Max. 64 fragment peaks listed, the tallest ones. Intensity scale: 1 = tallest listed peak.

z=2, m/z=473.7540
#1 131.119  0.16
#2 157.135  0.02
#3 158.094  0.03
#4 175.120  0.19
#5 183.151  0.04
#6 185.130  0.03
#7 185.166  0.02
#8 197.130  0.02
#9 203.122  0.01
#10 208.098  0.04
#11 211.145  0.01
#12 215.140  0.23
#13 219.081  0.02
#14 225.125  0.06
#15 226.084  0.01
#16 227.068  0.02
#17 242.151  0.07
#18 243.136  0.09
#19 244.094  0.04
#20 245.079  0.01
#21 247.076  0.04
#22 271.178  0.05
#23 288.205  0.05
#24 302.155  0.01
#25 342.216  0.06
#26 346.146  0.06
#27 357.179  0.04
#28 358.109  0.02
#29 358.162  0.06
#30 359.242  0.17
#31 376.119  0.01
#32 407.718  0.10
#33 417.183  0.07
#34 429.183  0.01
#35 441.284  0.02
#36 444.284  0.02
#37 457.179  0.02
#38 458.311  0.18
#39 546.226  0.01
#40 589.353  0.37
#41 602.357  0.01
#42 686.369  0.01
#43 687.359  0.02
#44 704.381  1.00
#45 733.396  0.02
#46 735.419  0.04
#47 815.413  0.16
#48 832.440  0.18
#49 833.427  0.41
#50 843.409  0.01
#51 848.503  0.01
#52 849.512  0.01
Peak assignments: 175.120 = y1 | 288.205 = y2 | 359.242 = y3 | 458.311 = y4 | 589.353 = y5 | 704.381 = y6 | 833.427 = y7 | 243.136 = b2 | 358.162 = b3 | 158.094 = y1-NH3 | 271.178 = y2-NH3 | 342.216 = y3-NH3 | 441.284 = y4-NH3 | 686.369 = y6-H2O | 687.359 = y6-NH3 | 815.413 = y7-H2O | 225.125 = b2-H2O | 215.140 = a2 | 157.135 = int. AI-CO | 185.130 = int. AI | 219.081 = int. DM-CO | 245.079 = int. Q[Deamidated]D | 247.076 = int. DM | 302.155 = int. MVA | 346.146 = int. DMV | 376.119 = int. Q[Deamidated]DM | 417.183 = int. DMVA
Leading candidate: IQ[Deamidated]DMVAIR
How sure: strong, 95%
Not ruled out: nothing close
Modifications: deamidation on Q2
Formula: C40H71N11O13S
Theoretical neutral mass: 945.4954 Da
Mass error: -2.0 ppm
Intensity explained: 78%

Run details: The enzyme used for digestion was trypsin. Peptides were fragmented with HCD and the spectra were recorded on Orbitrap Exploris 480.